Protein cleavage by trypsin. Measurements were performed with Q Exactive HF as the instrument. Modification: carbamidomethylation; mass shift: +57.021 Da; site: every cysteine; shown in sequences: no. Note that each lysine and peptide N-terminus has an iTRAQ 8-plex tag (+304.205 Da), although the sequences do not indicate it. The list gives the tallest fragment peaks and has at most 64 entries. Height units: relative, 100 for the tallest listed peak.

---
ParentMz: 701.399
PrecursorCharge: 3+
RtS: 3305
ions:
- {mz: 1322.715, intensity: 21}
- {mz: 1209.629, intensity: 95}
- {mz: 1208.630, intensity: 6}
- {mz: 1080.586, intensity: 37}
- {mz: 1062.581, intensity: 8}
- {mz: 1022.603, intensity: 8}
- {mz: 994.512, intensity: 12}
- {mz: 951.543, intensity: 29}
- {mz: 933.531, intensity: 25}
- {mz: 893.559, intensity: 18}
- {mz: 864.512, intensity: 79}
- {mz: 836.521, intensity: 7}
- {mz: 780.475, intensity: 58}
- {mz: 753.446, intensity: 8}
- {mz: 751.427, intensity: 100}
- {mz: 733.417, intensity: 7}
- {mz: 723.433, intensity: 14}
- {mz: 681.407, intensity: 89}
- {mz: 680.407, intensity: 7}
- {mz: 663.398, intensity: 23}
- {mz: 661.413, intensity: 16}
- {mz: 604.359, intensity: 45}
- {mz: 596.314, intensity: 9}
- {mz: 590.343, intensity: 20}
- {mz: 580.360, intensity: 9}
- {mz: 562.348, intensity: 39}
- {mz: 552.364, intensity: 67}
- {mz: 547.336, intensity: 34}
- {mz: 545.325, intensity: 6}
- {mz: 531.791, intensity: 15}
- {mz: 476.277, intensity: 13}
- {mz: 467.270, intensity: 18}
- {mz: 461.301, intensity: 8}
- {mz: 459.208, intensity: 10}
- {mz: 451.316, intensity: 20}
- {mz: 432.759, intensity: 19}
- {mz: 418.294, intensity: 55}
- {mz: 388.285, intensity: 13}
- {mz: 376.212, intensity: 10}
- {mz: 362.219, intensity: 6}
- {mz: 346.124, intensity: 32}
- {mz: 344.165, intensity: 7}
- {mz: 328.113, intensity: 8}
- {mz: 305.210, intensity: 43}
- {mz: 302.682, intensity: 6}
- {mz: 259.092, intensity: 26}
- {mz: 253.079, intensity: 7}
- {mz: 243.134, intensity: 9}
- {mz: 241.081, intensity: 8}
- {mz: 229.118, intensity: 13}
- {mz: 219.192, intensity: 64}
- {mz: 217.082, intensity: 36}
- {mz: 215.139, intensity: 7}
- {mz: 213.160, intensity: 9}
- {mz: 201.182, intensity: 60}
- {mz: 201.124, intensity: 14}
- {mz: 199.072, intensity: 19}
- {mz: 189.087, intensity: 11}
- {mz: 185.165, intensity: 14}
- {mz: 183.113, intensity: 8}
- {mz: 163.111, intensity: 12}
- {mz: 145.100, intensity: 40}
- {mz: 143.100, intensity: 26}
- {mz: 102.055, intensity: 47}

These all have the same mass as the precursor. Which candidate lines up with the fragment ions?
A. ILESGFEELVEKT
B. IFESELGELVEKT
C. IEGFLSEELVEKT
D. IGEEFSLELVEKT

Choice C (IEGFLSEELVEKT).

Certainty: 99%
Peak identities: 751.427 = b4; 1209.629 = b8; 681.407 = y3; 864.512 = b5; 552.364 = y2; 780.475 = y4; 418.294 = b1; 102.055 = y1-H2O; 604.359 = b3; 305.210 = cleaved tag; 562.348 = int. EK; 1080.586 = b7; 217.082 = int. SE; 547.336 = b2; 346.124 = int. SEE; 951.543 = b6; 259.092 = int. EE; 933.531 = b6-H2O; 663.398 = y3-H2O; 1322.715 = b9; 199.072 = int. SE-H2O; 893.559 = y5; 661.413 = int. VEK; 201.124 = int. LS; 723.433 = a4; 185.165 = int. LV-CO; 229.118 = int. VE; 189.087 = int. SE-CO; 459.208 = int. LSEE; 213.160 = int. LV; 243.134 = int. EL; 183.113 = int. LS-H2O; 328.113 = int. SEE-H2O; 241.081 = int. EE-H2O; 1022.603 = y6; 1062.581 = b7-H2O; 215.139 = int. EL-CO; 733.417 = b4-H2O; 836.521 = a5